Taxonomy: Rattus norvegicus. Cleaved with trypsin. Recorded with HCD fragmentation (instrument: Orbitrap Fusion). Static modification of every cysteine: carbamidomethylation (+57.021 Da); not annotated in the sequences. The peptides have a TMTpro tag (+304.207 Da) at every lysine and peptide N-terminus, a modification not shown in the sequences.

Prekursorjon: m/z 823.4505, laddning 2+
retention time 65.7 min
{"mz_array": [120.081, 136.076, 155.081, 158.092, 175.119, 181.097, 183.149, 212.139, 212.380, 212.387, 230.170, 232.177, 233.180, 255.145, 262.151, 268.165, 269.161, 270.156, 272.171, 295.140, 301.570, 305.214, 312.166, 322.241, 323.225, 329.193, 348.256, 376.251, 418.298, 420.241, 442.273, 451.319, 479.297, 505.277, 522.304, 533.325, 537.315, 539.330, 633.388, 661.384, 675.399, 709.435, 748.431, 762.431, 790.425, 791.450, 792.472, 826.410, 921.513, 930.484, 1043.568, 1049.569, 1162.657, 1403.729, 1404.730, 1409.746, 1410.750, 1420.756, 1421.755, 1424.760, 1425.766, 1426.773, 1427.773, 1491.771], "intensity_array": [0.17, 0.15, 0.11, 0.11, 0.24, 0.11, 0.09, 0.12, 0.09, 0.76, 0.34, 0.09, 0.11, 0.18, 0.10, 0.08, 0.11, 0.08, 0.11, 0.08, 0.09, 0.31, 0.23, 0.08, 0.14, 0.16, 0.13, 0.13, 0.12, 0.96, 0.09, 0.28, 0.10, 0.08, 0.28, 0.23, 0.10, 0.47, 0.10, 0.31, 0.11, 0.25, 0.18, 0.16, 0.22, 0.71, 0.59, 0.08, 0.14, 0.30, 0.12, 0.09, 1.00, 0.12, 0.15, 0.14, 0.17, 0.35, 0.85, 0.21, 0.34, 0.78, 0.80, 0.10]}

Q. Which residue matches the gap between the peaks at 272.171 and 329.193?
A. Spacing 57.022 -> glycine (G), residue mass 57.021.

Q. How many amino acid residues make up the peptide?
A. The peptide has 12 residues.

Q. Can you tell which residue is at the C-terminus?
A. R = arginine.

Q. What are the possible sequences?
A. DLQEM(+15.99)GIPLGPR
Match confidence: very high, 99%

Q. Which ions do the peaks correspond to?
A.
158.092  y1-NH3
175.119  y1
255.145  y2-NH3
268.165  int(GIP)
272.171  y2
305.214  cleaved tag
312.166  y3-NH3
329.193  y3
420.241  b1
442.273  y4
522.304  y5-NH3
533.325  b2
539.330  y5
633.388  a3
661.384  b3
709.435  y7
762.431  a4
790.425  b4
791.450  prec-CH4SO 2+
792.472  y8-CH4SO
921.513  y9-CH4SO
930.484  b6-CH4SO
1043.568  b7-CH4SO
1049.569  y10-CH4SO
1162.657  y11-CH4SO

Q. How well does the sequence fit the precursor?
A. The calculated m/z comes out at 823.4488, for an error of +2.1 ppm.

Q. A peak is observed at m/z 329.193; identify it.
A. The peak at m/z 329.193 comes from y3, that is, the last 3 residues (GPR), charge 1+.

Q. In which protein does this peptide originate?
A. DDHD domain containing 2 (Ddhd2, D3ZJ91), residues 423 to 434 (other genes whose proteins hold it: 1).

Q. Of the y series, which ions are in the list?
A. y1, y2, y3, y4, y5 and y7.